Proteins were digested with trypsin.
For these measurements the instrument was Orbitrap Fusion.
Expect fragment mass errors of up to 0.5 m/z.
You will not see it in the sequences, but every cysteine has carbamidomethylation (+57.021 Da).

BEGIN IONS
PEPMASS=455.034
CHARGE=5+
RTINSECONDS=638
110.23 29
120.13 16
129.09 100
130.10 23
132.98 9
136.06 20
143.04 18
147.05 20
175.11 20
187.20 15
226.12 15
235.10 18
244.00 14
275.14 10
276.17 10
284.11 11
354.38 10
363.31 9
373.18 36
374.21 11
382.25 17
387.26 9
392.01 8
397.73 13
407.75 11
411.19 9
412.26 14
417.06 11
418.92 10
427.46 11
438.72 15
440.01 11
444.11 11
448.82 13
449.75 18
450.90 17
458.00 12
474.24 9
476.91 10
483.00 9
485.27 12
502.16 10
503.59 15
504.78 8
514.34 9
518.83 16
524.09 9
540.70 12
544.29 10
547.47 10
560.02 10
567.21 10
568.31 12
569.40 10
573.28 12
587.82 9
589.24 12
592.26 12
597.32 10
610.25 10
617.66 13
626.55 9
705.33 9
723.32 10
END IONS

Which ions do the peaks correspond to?
175.11 y1+ +R
373.18 y3+ +PT
502.16 y4+ +E
589.24 y5+ +S
540.70 y9++
244.00 b2+ +EN
610.25 b5+ +RPI
723.32 b6+ +L
705.33 b6-H2O+
110.23 H immonium
374.21 y3+ 13C

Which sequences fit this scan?
ENRPILHPPHPQHESEPTR
Estimated probability: 99%

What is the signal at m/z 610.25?
The peak at m/z 610.25 is assigned to b5+, which represents the first 5 residues (ENRPI), charge 1+.